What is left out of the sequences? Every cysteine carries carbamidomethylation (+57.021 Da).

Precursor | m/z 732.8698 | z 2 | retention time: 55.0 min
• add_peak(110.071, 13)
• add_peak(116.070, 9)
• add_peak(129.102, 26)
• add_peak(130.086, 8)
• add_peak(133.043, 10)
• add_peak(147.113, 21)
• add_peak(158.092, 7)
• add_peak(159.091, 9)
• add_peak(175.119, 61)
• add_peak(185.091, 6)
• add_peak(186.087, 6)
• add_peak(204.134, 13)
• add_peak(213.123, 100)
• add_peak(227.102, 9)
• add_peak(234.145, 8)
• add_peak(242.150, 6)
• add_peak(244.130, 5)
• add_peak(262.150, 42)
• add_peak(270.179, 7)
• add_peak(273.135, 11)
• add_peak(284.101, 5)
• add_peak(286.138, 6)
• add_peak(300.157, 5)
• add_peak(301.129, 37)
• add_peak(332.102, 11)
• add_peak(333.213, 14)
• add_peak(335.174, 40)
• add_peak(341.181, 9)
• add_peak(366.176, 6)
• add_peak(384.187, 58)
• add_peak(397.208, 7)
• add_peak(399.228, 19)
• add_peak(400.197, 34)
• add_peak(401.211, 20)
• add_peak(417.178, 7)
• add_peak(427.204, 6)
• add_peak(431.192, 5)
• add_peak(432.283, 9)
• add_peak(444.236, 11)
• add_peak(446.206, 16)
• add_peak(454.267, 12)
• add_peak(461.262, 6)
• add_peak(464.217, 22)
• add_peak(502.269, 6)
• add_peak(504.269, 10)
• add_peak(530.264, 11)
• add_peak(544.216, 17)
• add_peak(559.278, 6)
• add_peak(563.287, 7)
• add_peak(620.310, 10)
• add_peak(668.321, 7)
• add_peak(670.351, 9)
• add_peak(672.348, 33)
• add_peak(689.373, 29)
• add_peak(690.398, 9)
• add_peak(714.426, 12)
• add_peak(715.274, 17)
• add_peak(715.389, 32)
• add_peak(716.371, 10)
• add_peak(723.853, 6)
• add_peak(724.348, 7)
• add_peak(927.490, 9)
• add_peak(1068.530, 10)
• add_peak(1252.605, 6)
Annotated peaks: 213.123 (y2+), 1068.530 (b10+), 670.351 (b6+), 116.070 (y1+), 397.208 (y4+), 158.092 (a2+), 186.087 (b2+), 1252.605 (b12+), 300.157 (y3+)
Call: GQVKQEPETAPSPP
Confidence: high
Formula: C63H101N17O23; Monoisotopic mass: 1463.7256 Da; Matched intensity: 16%; Backbone bonds with an ion: 6 of 13; Residues whose order the peaks leave open: G1-Q2, V3-E6, P7-A10

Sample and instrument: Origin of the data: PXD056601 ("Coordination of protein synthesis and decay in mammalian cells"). The sample originates from Mus musculus. Digestion: trypsin. Acquisition: HCD on Orbitrap Exploris 480.